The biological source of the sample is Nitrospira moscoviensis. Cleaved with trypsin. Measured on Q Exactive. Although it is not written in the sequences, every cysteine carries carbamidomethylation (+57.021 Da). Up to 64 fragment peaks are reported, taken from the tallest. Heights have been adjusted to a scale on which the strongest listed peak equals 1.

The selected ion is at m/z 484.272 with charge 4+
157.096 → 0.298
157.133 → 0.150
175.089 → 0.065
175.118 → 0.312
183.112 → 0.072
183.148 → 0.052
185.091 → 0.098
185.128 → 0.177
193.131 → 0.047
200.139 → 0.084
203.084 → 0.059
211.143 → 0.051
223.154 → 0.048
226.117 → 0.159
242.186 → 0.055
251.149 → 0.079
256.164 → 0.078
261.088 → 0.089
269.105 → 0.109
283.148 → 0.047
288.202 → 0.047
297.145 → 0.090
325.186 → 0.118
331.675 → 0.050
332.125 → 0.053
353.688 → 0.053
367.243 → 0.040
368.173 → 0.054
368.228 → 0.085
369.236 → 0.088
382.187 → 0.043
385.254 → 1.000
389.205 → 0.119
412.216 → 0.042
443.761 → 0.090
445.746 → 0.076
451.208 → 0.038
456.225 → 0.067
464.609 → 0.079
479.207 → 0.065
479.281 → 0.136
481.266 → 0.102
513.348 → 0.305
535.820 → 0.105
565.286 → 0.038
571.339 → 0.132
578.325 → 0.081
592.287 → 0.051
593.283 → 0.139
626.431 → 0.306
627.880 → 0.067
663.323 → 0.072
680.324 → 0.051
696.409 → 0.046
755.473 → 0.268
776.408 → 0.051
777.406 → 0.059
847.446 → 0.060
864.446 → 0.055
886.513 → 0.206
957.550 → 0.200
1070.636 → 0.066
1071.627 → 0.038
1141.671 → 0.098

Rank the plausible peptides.
SPQVMHLALAMELKPLR (99%)

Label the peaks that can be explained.
175.118 -> y1; 288.202 -> y2; 385.254 -> y3; 193.131 -> y3(2+); 513.348 -> y4; 626.431 -> y5; 755.473 -> y6; 886.513 -> y7; 443.761 -> y7(2+); 957.550 -> y8; 479.281 -> y8(2+); 1070.636 -> y9; 535.820 -> y9(2+); 1141.671 -> y10; 571.339 -> y10(2+); 627.880 -> y11(2+); 696.409 -> y12(2+); 464.609 -> y12(3+); 185.091 -> b2; 412.216 -> b4; 367.243 -> y3-H2O; 368.228 -> y3-NH3; 369.236 -> y6-H2O(2+); 157.096 -> a2; 157.133 -> int(LA-CO); 175.089 -> int(AM-CO); 183.148 -> int(PL-CO); 185.128 -> int(LA); 203.084 -> int(AM); 211.143 -> int(PL); 223.154 -> int(HL-CO); 226.117 -> int(PQ); 242.186 -> int(LK); 251.149 -> int(HL); 256.164 -> int(ALA); 261.088 -> int(ME); 269.105 -> int(MH); 325.186 -> int(PQV); 332.125 -> int(AME); 368.173 -> int(VMH); 382.187 -> int(MHL); 456.225 -> int(PQVM); 593.283 -> int(PQVMH)

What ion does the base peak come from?
The peak at m/z 385.254 is the ion y3, which here means the last 3 residues (PLR), charge 1+.